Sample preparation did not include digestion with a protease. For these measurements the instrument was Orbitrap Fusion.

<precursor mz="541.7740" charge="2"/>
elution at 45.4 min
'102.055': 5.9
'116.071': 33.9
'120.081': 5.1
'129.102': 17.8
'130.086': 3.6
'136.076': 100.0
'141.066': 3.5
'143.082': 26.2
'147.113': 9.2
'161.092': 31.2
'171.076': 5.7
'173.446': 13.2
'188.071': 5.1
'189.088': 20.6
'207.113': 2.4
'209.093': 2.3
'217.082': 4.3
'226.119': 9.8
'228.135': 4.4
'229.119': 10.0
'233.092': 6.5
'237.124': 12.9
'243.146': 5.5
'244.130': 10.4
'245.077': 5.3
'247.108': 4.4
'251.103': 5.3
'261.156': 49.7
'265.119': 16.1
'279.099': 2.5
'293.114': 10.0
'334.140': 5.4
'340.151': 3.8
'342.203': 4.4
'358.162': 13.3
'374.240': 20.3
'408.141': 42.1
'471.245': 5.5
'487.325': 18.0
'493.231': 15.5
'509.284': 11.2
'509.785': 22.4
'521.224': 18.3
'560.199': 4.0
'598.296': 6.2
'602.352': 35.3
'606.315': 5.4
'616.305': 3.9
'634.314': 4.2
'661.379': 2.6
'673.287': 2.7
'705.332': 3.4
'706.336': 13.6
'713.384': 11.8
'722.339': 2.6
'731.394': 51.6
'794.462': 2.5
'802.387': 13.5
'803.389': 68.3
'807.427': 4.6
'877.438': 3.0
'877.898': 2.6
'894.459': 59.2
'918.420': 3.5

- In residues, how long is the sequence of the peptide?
  Length: 9 residues.

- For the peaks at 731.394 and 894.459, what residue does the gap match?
  The two peaks differ by 163.065; this matches tyrosine (Y), residue mass 163.063.

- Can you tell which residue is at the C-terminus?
  Lysine, K.

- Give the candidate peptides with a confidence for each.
  STYEDLINK [99%]

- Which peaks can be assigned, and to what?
  Imm-E 102.055
y1-H2O 129.102
y1-NH3 130.086
Imm-Y 136.076
y1 147.113
a2 161.092
b2-H2O 171.076
b2 189.088
int. ED-CO 217.082
int. IN 228.135
int. DL 229.119
int. TY-CO 237.124
y2-H2O 243.146
y2-NH3 244.130
int. ED 245.077
int. TY-H2O 247.108
y2 261.156
int. TY 265.119
int. YE 293.114
b3-H2O 334.140
int. EDL-H2O 340.151
int. DLI 342.203
int. EDL 358.162
y3 374.240
int. YED 408.141
int. EDLI 471.245
y4 487.325
int. YEDL 521.224
y5 602.352
y6-H2O 713.384
y6 731.394
y7-NH3 877.438
y7 894.459
b8-H2O 918.420

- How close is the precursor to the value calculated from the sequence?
  Error +4.0 ppm vs. calculated m/z 541.7719.

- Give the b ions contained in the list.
  b2.